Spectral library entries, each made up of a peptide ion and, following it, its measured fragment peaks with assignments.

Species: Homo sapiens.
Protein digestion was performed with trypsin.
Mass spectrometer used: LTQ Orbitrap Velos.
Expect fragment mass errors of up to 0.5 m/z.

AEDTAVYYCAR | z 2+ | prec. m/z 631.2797
200.94|0.033 "b2"
246.08|0.030 "y2"
315.98|0.054 "b3"
343.08|0.242
344.05|0.113
349.04|0.141 "y3"
399.00|0.028 "b4-H2O"
417.03|0.130 "b4"
458.16|0.030
460.09|0.027 "a5"
470.06|0.141 "b5-H2O"
470.97|0.043 "b5-H2O isotope"
474.06|0.089 "y8²⁺"
474.96|0.033
488.07|0.543 "b5"
488.96|0.068 "b5 isotope"
500.88|0.051
508.07|0.029
508.66|0.075
512.09|0.415 "y4"
513.14|0.047 "y4 isotope"
530.20|0.034
531.05|0.051
569.14|0.116 "b6-H2O"
570.02|0.037 "b6-H2O isotope"
586.38|0.032
587.12|0.708 "b6"
588.07|0.079 "b6 isotope"
599.99|0.029
600.62|0.028
601.22|0.032
604.54|0.040
612.68|0.142
613.19|0.157
614.04|0.050
615.91|0.031
618.54|0.032
622.06|0.987 "precursor-H2O²⁺"
622.69|0.145
675.13|1.000 "y5"
676.09|0.209 "y5 isotope"
732.19|0.042 "b7-H2O"
750.16|0.329 "b7"
751.07|0.054 "b7 isotope"
768.27|0.077
769.30|0.167
770.32|0.046
774.20|0.946 "y6"
775.17|0.173 "y6 isotope"
845.23|0.214 "y7"
846.14|0.053 "y7 isotope"
899.20|0.064
900.22|0.173
901.24|0.070
913.22|0.164 "b8"
914.10|0.039 "b8 isotope"
917.24|0.036
918.21|0.093
946.30|0.104 "y8"
1000.33|0.046
1016.24|0.050 "b9"
1061.28|0.335 "y9"
1062.30|0.080 "y9 isotope"
1087.23|0.054 "b10"
Chance of being right: 0.99